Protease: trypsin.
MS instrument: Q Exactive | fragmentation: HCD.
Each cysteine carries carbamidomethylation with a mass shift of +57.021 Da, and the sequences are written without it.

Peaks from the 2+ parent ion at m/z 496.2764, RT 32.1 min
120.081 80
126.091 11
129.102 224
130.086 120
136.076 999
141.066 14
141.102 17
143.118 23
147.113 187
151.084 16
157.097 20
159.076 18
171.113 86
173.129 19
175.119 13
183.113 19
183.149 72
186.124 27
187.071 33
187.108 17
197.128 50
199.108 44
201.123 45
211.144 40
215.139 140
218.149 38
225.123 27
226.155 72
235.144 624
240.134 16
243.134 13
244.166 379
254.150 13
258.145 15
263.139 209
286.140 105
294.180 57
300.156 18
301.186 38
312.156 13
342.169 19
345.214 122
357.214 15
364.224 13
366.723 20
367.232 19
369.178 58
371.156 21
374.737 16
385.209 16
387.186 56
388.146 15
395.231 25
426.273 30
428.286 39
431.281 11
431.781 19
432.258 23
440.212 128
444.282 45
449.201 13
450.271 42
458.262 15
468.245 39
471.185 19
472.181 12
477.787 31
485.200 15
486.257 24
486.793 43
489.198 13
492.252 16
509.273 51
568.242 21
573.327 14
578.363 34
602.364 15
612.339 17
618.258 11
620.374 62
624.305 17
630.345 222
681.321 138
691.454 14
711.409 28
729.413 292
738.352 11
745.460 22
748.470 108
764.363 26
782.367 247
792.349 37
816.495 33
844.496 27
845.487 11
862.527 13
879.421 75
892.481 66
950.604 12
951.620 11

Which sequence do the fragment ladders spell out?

The neutral mass calculated from the precursor m/z 496.2764 and charge 2+ is 990.538 Da.

y ladder (C-terminus first), start = water + proton (19.018):
y1 147.113: +128.095 = K
y2 244.166: +97.053 = P
y3 345.214: +101.048 = T
y4 444.282: +99.068 = V
y5 573.327: +129.045 = E
y6 630.345: +57.018 = G
y7 729.413: +99.068 = V
y8 892.481: +163.068 = Y
MH+ minus the last y ion: 99.06 = V

The matching peptide is VYVGEVTPK; 990.539 Da is its calculated mass.

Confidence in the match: 0.99
Annotation:
129.102  y1-H2O
130.086  y1-NH3
136.076  imm. Y
147.113  y1
157.097  int VG
159.076  int GE-CO
171.113  int TP-CO
173.129  int VT-CO
183.113  int VT-H2O
187.071  int GE
199.108  int TP
201.123  int VT
226.155  y2-H2O
235.144  a2
244.166  y2
263.139  b2
286.140  int VGE
345.214  y3
385.209  int VGEV
387.186  int GEVT
426.273  y4-H2O
444.282  y4
449.201  int YVGE
573.327  y5
612.339  y6-H2O
630.345  y6
711.409  y7-H2O
729.413  y7
892.481  y8